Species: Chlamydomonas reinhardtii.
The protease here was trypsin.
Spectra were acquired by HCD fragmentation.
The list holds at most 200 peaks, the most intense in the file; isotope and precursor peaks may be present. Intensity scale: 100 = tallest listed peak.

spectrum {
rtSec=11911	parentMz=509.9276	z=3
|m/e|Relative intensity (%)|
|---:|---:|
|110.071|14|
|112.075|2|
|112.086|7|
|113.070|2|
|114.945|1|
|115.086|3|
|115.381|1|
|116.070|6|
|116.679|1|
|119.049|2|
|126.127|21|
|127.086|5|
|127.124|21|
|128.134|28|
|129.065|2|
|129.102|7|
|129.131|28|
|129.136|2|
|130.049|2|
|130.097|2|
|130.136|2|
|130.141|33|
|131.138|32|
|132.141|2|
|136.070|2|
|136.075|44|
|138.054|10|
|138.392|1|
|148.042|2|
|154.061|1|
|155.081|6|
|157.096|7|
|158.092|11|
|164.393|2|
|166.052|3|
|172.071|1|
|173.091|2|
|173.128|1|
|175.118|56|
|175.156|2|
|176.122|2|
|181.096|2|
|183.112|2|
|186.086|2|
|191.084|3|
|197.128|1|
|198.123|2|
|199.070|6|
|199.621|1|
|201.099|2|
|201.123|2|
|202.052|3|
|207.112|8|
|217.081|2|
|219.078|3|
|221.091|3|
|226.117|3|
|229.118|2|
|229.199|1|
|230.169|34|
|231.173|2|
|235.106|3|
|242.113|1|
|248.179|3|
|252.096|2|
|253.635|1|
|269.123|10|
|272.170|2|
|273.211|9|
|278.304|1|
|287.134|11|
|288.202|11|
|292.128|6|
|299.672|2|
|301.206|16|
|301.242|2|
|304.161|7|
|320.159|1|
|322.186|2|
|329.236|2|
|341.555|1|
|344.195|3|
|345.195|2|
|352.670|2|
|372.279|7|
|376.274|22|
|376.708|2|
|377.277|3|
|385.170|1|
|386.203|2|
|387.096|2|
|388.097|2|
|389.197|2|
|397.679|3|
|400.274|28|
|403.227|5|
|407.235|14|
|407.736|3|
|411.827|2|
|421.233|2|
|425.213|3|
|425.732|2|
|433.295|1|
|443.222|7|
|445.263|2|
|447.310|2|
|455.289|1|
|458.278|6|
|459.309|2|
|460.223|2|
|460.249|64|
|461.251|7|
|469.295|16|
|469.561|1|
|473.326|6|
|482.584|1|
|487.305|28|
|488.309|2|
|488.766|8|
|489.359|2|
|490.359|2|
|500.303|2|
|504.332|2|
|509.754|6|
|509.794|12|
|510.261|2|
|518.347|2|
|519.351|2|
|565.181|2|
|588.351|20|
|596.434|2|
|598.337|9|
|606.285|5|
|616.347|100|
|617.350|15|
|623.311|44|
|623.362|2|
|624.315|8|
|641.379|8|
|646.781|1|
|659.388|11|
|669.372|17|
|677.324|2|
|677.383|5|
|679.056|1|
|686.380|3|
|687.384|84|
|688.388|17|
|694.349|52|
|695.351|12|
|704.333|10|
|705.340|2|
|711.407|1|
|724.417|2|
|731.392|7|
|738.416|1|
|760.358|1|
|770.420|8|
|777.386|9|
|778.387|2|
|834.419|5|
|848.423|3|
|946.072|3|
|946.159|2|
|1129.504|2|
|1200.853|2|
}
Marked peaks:
112.09,immonium R-17
126.13,tag reporter
127.12,tag reporter
128.13,tag reporter
129.10,internal GV-28
129.13,tag reporter
129.14,tag reporter
130.14,tag reporter
130.14,tag reporter
131.14,tag reporter
132.14,tag reporter 13C
136.08,immonium Y
157.10,internal GV
158.09,y1-17
175.12,y1
176.12,y1 13C
191.08,internal AM(ox)-28
199.07,internal SE-18
201.12,internal VE-28
207.11,internal AY-28
217.08,internal SE
219.08,internal AM(ox)
221.09,internal YG
229.12,internal VE
230.17,tag ion
231.17,tag ion 13C
235.11,internal AY
273.21,a1
287.13,y2-17
292.13,internal AYG
301.21,b1
304.16,y2
320.16,internal YGV
372.28,a2
386.20,y3-17
400.27,b2
403.23,y3
443.22,y4-17
459.31,a3
460.25,y4
461.25,y4 13C
469.30,b3-18
487.31,b3
488.31,b3 13C
588.35,a4
598.34,b4-18
606.29,y5-17
616.35,b4
617.35,b4 13C
623.31,y5
624.32,y5 13C
659.39,a5
669.37,b5-18
677.32,y6-17
687.38,b5
688.39,b5 13C
694.35,y6
695.35,y6 13C
770.42,b6-64
777.39,y7-64
778.39,y7-64 13C
834.42,b6
848.42,y8-64
Putative peptide: (tmt)-AVSEAM(ox)AYGVER - near certain
Modified residues: a TMT 6/10/11-plex tag on the N-terminus and oxidation on M6; Molecular formula: C62[13C]4H107N16[15N]O22S; Monoisotopic mass: 1526.7602 Da; Explained intensity: 76%; Cleavages seen: 11 of 11; Source protein: Pyruvate kinase (CHLRE_05g234700v5, A0A2K3DST4); Organism: Chlamydomonas reinhardtii; Residues the ladder does not order: none